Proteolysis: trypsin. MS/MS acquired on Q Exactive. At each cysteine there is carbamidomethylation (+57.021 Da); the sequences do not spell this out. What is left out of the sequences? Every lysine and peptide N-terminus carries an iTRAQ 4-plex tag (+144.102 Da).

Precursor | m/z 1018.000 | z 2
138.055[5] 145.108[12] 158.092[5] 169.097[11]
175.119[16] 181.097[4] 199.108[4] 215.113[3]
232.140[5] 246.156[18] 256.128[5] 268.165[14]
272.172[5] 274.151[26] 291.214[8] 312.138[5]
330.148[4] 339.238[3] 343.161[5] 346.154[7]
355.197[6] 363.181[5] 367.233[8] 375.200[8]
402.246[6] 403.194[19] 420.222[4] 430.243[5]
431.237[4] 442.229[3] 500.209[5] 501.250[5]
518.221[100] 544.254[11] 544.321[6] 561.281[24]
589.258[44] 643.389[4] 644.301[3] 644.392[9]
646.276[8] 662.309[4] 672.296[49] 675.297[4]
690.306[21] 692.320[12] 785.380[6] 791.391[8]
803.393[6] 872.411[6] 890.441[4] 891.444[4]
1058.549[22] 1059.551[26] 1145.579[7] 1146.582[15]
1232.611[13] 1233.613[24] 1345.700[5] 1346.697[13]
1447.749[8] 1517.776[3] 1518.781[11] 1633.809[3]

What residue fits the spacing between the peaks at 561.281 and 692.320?
The gap equals 131.039 and corresponds to methionine (M), which has a residue mass of 131.040.

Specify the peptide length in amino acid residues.
Peptide length = 18 residues.

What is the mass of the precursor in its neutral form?
The m/z less the proton mass (1.00728), all multiplied by 2, is 2033.985 Da.

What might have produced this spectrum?
EEDATLSSPAVVMPTMGR (very strong)

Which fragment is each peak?
- cleaved tag, 145.108
- y1-17, 158.092
- int(PA), 169.097
- y1, 175.119
- int(PT-18), 181.097
- int(PT), 199.108
- y2-17, 215.113
- y2, 232.140
- a1, 246.156
- int(SPA), 256.128
- int(PAV), 268.165
- b1, 274.151
- int(MPT-18), 312.138
- int(MPT), 330.148
- int(SSPA), 343.161
- y3-17, 346.154
- int(SPAV), 355.197
- y3, 363.181
- int(PAVV), 367.233
- a2, 375.200
- b2, 403.194
- b3-18, 500.209
- b3, 518.221
- y5-17, 544.254
- y5, 561.281
- b4, 589.258
- a5, 662.309
- b5-18, 672.296
- y6-17, 675.297
- b5, 690.306
- y6, 692.320
- b6-18, 785.380
- y7, 791.391
- b6, 803.393
- b7-18, 872.411
- y10, 1058.549
- y10 13C, 1059.551
- y11, 1145.579
- y12, 1232.611
- y13, 1345.700
- y15, 1517.776

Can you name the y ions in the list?
y1, y2, y3, y5, y6, y7, y10, y11, y12, y13 and y15.

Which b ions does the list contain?
b1, b2, b3, b4, b5 and b6.